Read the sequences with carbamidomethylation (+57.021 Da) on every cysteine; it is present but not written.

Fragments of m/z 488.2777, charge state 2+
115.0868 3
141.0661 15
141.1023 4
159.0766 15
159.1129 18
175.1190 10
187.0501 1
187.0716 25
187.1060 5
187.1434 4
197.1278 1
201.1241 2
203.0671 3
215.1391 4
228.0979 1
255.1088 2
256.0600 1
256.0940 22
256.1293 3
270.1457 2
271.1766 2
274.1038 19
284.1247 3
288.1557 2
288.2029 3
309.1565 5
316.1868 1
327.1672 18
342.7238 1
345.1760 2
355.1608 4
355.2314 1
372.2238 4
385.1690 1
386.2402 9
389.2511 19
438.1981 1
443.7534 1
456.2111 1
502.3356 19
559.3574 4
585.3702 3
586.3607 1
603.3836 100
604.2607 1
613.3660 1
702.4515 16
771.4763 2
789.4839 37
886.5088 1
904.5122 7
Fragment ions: 175.1190 y1 +R, 288.2029 y2 +I, 389.2511 y3 +T, 502.3356 y4 +I, 603.3836 y5 +T, 702.4515 y6 +V, 789.4839 y7 +S, 904.5122 y8 +D, 187.0716 b2 +AD, 274.1038 b3 +S, 271.1766 y2-NH3, 372.2238 y3-NH3, 585.3702 y5-H2O, 586.3607 y5-NH3, 342.7238 y6-H2O^2, 771.4763 y7-H2O, 386.2402 y7-H2O^2, 886.5088 y8-H2O, 443.7534 y8-H2O^2, 256.0940 b3-H2O, 355.1608 b4-H2O, 456.2111 b5-H2O, 159.0766 a2, 159.1129 internal SV-CO, 187.1060 internal SV, 187.1434 internal TI-CO, 197.1278 internal TI-H2O, 201.1241 internal VT, 203.0671 internal DS, 215.1391 internal TI, 270.1457 internal SVT-H2O, 288.1557 internal SVT, 316.1868 internal TIT
Top candidate: ADSVTITIR, 99%
PTMs: none
Molecular formula: C41H74N12O15
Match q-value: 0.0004
Observed mass: 974.541 Da
Order not fixed by the main ion series: none

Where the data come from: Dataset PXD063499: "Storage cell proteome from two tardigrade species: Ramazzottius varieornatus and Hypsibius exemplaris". Organisms in this study: Ramazzottius varieornatus and Hypsibius exemplaris. Conditions of this sample: material: storage cells; treatment: starved 48 h. The protease here was trypsin. MS2 spectra: HCD, acquired on Orbitrap Exploris 480.